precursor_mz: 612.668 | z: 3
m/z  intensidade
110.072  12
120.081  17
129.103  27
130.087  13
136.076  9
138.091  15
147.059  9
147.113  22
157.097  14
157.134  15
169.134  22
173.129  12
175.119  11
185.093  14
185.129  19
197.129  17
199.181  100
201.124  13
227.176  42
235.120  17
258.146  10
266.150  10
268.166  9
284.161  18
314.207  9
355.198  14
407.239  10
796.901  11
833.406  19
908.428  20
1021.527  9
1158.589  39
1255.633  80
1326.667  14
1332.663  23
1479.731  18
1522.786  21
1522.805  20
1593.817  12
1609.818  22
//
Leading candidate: LLSPVAPHLAEELW(kyn)EK [45%]
Neutral mass: 1834.982 Da
Ion assignments:
a2: 199.18
y10: 1255.63
b2: 227.18
y9: 1158.59
y1-18: 129.10
y1: 147.11
y14: 1609.82
int(PV-28): 169.13
y13: 1522.79
y7: 908.43
int(LA): 185.13
int(SPV): 284.16
int(PV): 197.13
int(PH): 235.12
int(LA-28): 157.13
int(SPVA): 355.20
y11: 1326.67
int(SP-28): 157.10
int(SP): 185.09
y1-17: 130.09
int(LS): 201.12
immonium H: 110.07
int(LS-28): 173.13
y14-17(2+): 796.90
y2-18: 258.15
int(SPV-18): 266.15
y8: 1021.53
int(PVA): 268.17
b3: 314.21

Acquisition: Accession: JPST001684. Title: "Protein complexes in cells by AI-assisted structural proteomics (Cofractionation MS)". Biological source: Bacillus subtilis subsp. subtilis str. 168. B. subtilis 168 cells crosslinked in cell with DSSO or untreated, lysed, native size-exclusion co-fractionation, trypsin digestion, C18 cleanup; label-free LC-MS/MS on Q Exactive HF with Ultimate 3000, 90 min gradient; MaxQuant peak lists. Recorded for this sample: strain: 168. Cleaved with trypsin.